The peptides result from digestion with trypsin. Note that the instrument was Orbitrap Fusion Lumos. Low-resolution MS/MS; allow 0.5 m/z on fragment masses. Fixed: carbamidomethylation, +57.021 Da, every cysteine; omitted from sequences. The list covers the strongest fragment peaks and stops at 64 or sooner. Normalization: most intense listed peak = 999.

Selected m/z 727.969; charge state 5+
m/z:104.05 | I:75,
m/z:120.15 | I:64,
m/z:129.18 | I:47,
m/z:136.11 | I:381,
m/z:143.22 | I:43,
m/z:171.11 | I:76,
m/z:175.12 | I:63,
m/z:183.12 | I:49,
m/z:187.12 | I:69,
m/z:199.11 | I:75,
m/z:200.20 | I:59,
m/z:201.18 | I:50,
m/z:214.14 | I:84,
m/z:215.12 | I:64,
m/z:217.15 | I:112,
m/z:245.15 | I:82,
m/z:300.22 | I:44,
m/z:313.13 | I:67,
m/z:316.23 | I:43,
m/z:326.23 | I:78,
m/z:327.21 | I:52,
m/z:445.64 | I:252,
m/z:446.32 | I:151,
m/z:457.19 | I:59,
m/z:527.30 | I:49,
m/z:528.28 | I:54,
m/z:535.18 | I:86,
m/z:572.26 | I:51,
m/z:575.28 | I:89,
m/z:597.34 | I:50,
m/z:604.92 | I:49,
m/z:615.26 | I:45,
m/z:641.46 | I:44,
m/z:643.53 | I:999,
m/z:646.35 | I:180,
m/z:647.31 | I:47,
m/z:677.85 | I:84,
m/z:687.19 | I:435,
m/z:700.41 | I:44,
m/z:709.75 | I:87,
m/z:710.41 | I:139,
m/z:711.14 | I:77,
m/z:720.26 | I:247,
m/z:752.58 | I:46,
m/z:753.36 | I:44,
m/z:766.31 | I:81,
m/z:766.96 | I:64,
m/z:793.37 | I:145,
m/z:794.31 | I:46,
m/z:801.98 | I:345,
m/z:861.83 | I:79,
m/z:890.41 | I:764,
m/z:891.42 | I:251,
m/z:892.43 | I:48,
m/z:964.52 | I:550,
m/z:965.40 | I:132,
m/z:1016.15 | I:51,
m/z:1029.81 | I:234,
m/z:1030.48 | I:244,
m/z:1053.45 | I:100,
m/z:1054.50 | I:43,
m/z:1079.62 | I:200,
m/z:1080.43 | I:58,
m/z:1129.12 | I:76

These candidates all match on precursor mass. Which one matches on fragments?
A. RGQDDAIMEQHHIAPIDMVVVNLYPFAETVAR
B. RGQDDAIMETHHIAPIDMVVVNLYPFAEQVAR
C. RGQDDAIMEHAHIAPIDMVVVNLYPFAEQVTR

A. Count of matched b and y ions: 29 for A, 14 for B and 9 for C.

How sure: near certain, 99%
Fragment assignments:
104.05: imm(M)
120.15: imm(F)
129.18: a1
136.11: imm(Y)
175.12: y1
214.14: b2
445.64: y8++
446.32: y4
457.19: b4
527.30: y9++
572.26: b5
575.28: y5
615.26: a6
643.53: b17+++
646.35: y6
647.31: y6 13C
687.19: b18+++
709.75: b12++
720.26: b19+++
766.31: b13++
793.37: y7
794.31: y7 13C
801.98: b14++
890.41: y8
891.42: y8 13C
964.52: b17++
1029.81: b18++
1053.45: y9
1054.50: y9 13C
1079.62: b19++
1129.12: b20++